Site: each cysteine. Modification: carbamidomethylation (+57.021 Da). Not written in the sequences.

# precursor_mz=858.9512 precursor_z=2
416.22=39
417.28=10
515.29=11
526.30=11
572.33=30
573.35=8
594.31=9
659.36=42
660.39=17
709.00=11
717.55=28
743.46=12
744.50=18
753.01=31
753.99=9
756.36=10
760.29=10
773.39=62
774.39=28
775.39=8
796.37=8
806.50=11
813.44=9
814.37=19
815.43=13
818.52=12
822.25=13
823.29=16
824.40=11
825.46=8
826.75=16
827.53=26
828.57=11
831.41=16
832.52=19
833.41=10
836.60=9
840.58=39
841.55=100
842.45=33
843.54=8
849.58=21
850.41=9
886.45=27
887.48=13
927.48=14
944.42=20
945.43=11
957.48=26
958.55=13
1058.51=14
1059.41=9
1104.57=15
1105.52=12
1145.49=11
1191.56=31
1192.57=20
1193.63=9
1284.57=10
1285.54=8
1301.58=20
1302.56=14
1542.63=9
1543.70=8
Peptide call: VLANQSM[Oxidation]ALNSGVQIR - 0.99
Mods: oxidation on M7 | Chemical formula: C71H125N23O24S | Calculated monoisotopic mass: 1715.8989 Da | Precursor mass error: -6.4 ppm | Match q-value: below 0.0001 | Neutral mass: 1715.888 Da | Residues the ladder does not order: V1-L2, N4-Q5, Q14-I15
Fragment matches: y3 = 416.22 | y4 = 515.29 | y5 = 572.33 | y6 = 659.36 | y7 = 773.39 | y8 = 886.45 | y9 = 957.48 | y10 = 1104.57 | y11 = 1191.56 | y13 2+ = 717.55 | y14 2+ = 753.01 | b5 = 526.30 | b7 = 760.29 | b8 = 831.41 | b9 = 944.42 | b10 = 1058.51 | b11 = 1145.49 | b13 = 1301.58 | b15 = 1542.63 | y7-NH3 = 756.36 | b8-H2O = 813.44 | b8-NH3 = 814.37 | b9-NH3 = 927.48 | b13-NH3 = 1284.57 | y3 M+1 = 417.28 | y5 M+1 = 573.35 | y6 M+1 = 660.39 | y7 M+1 = 774.39 | b8-NH3 M+1 = 815.43 | y8 M+1 = 887.48 | b9 M+1 = 945.43 | y9 M+1 = 958.55 | b10 M+1 = 1059.41 | y10 M+1 = 1105.52 | y11 M+1 = 1192.57 | b13-NH3 M+1 = 1285.54 | b15 M+1 = 1543.70

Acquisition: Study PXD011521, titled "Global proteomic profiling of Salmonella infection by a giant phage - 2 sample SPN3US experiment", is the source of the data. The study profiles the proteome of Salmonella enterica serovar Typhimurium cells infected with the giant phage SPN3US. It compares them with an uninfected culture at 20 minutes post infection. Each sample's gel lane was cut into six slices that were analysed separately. Protease for the digest: trypsin. Which instrument? LTQ Orbitrap Velos. Fragment masses are of low resolution, good to about 0.5 m/z.